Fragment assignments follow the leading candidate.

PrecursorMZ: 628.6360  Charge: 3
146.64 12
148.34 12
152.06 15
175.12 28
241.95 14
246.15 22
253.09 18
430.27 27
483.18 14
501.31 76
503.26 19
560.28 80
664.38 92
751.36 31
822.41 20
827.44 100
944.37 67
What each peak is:
y1 +R	175.12
y2 +A	246.15
y4 +AL	430.27
y5 +A	501.31
y6 +Y	664.38
y7 +Y	827.44
b2 +DH	253.09
b4 +ET	483.18
b8	944.37
First choice: DHETFANELYYAALAR (prob. 99%)
Molecular formula: C85H122N22O27
Calculated mass: 1882.8850 Da
Bond coverage: 9 of 15
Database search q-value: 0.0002
From protein: UBR-type domain-containing protein (ubr-4, A0A0S4XR36)
Observed mass: 1882.886 Da

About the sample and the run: Species of origin: Caenorhabditis elegans. Sample details: material: whole worm lysate, RNA bait pulldown; time: gravid adult; medium: NGM plates with E. coli HB101. The digest was prepared with trypsin. Instrument: Q Exactive. Peaks come from MaxQuant's processed lists, in which most multiply charged fragments are given as 1+.